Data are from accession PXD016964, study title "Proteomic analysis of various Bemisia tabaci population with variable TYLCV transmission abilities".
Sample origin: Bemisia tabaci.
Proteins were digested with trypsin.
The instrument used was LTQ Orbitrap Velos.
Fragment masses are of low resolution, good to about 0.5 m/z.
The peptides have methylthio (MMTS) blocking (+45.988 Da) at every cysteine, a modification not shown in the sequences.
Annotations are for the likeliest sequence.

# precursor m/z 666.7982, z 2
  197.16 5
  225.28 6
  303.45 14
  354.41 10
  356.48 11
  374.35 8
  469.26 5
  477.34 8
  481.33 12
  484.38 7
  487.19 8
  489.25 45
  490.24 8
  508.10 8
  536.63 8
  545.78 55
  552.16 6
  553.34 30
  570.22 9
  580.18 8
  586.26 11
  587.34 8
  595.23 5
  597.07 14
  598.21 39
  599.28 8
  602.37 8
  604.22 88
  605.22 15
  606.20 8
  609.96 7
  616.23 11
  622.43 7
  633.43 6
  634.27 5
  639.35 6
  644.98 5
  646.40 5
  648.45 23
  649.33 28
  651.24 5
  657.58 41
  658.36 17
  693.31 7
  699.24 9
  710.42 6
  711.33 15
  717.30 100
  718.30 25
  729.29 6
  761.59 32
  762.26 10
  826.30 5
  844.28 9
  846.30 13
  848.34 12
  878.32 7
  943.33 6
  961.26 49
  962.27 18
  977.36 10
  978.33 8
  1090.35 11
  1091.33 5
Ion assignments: 489.25 = y4; 604.22 = y5; 717.30 = y6; 846.30 = y7; 961.26 = y8; 481.33 = y8^2; 1090.35 = y9; 545.78 = y9^2; 602.37 = y10^2; 487.19 = b4; 616.23 = b5; 729.29 = b6; 844.28 = b7; 586.26 = y5-18; 699.24 = y6-18; 943.33 = y8-18; 469.26 = b4-18; 598.21 = b5-18; 711.33 = b6-18; 826.30 = b7-18; 657.58 = prec-18^2; 490.24 = y4 M+1; 599.28 = b5-18 M+1; 605.22 = y5 M+1; 718.30 = y6 M+1; 962.27 = y8 M+1; 1091.33 = y9 M+1
Suggested sequence: ELEN(+0.98)ELDGEQR
Estimated confidence: 0.99
Other candidates: nothing close
Monoisotopic mass: 1331.5841 Da
Matched intensity: 62%
Bond coverage: 7 of 10
Precursor neutral mass: 1331.582 Da